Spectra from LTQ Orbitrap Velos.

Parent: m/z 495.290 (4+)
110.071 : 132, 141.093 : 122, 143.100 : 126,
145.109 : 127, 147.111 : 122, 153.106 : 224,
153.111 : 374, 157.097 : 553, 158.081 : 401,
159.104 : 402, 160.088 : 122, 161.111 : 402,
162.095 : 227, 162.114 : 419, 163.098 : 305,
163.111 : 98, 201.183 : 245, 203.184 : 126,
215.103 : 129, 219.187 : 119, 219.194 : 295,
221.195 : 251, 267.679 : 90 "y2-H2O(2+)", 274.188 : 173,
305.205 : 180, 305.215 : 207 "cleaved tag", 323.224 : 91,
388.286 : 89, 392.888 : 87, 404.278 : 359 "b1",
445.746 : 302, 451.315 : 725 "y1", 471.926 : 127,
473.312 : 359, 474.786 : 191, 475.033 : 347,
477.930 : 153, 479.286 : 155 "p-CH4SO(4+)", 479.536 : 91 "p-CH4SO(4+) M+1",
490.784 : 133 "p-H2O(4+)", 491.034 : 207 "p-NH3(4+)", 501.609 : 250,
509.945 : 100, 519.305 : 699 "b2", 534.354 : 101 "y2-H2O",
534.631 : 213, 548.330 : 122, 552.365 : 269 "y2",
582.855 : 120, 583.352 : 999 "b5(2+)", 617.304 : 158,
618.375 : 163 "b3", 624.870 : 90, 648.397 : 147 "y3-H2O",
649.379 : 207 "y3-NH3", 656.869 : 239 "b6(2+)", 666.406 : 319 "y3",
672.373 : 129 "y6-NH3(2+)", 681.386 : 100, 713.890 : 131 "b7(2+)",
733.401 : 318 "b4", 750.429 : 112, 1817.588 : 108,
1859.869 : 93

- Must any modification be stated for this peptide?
  Yes, an iTRAQ 8-plex tag on the N-terminus, an iTRAQ 8-plex tag on K5, oxidation on M6 and an iTRAQ 8-plex tag on K9.

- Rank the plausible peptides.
  [iTRAQ8plex]-VDVDK[iTRAQ8plex]M[Oxidation]NTK[iTRAQ8plex]
Confidence in the match: firm, 99%

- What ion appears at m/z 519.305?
  At m/z 519.305 the ion is b2, which denotes the first 2 residues (VD), charge 1+.

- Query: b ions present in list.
  b1, b2, b3, b4, b5, b6 and b7.